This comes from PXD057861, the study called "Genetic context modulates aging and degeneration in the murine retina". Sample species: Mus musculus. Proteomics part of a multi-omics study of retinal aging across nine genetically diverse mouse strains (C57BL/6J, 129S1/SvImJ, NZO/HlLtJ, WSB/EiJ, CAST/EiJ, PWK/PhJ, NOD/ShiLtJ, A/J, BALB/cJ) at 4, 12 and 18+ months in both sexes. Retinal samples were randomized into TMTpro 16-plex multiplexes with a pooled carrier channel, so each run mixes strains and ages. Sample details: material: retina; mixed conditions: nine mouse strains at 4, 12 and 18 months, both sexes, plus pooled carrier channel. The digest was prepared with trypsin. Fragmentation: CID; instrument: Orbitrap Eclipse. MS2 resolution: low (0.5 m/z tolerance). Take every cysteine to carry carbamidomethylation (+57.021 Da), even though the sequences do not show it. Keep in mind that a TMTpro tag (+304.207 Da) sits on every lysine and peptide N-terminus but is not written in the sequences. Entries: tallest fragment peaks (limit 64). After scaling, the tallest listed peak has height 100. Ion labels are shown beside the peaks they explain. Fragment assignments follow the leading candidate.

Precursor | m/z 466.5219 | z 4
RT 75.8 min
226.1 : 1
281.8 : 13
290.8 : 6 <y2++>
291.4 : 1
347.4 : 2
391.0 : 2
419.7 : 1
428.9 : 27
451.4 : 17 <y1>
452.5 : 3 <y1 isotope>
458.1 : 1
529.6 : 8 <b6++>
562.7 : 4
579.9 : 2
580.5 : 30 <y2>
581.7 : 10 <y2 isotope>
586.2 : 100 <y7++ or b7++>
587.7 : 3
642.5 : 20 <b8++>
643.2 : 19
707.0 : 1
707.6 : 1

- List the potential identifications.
  - VCEHLNLLEK (99%)

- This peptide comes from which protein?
  Band 4.1-like protein 1 (Epb41l1, Q9Z2H5), residues 126 to 135; the same sequence is also encoded elsewhere (other genes: 3).

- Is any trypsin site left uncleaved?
  None.